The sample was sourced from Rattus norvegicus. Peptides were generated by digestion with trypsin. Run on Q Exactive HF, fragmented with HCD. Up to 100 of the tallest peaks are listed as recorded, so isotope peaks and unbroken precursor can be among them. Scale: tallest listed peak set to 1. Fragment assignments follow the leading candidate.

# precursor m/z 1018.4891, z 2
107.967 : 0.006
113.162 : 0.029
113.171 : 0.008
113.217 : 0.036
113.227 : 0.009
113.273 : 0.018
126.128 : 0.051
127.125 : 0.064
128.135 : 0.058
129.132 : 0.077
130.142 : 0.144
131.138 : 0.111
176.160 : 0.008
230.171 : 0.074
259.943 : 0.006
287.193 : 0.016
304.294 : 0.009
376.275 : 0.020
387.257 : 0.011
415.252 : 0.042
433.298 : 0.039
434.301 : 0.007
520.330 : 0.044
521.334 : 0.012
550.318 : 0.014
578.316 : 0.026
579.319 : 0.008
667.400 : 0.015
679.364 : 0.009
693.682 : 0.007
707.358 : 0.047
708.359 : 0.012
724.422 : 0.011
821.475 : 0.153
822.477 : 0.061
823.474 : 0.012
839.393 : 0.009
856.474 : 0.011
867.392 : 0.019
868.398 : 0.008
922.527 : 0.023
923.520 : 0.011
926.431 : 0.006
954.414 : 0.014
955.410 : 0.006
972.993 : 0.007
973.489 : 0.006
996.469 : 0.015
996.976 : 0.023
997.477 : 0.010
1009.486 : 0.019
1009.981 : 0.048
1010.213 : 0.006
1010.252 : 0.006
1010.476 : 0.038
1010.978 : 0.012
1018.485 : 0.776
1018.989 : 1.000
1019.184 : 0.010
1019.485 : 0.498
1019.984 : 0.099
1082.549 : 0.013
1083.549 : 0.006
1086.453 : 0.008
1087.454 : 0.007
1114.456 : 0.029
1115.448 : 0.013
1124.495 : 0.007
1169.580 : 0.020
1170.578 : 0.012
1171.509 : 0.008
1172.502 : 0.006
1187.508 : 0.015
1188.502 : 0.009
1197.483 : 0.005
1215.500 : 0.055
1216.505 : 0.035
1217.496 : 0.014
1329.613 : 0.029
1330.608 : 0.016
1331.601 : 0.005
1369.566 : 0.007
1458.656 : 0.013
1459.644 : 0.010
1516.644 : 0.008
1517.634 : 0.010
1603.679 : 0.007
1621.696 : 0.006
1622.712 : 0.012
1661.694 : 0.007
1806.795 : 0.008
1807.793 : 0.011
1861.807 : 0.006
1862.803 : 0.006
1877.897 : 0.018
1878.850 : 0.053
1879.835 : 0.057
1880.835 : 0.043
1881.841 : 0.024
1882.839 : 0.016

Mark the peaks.
y1 376.275
y2 433.298
y3 520.330
y4 667.400
y5 724.422
y6 821.475
y7 922.527
y8 1082.549
y9 1169.580
y10 1329.613
y11 1458.656
b1 287.193
b2 415.252
b3 578.316
b4 707.358
b5 867.392
b6 954.414
b7 1114.456
b8 1215.500
b10 1369.566
b11 1516.644
b12 1603.679
b8-H2O 1197.483
a2 387.257
a3 550.318
a4 679.364
a5 839.393
a6 926.431
a7 1086.453
a8 1187.508
precursor-H2O++ 1009.486
precursor-NH3++ 1009.981
precursor++ 1018.485
tag ion 230.171
reporter ion 126.128
reporter ion 127.125
reporter ion 128.135
reporter ion 129.132
reporter ion 130.142
reporter ion 131.138
y2 13C 434.301
y3 13C 521.334
b3 13C 579.319
b4 13C 708.359
y6 13C 822.477
y6 13C2 823.474
b5 13C 868.398
b6 13C 955.410
precursor-NH3++ 13C 1010.476
precursor-NH3++ 13C2 1010.978
precursor++ 13C 1018.989
precursor++ 13C2 1019.485
precursor++ 13C3 1019.984
y8 13C 1083.549
a7 13C 1087.454
y9 13C 1170.578
a8 13C 1188.502
b8 13C 1216.505
y10 13C 1330.608
y10 13C2 1331.601

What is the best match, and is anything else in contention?
[+229.1629]-GQYEC[+57.0215]SC[+57.0215]TPGFSGK[+229.1629]
Confidence: 99%

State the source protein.
Protein delta homolog 1 (Dlk1, O70534), residues 109 to 122.

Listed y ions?
y1, y2, y3, y4, y5, y6, y7, y8, y9, y10 and y11.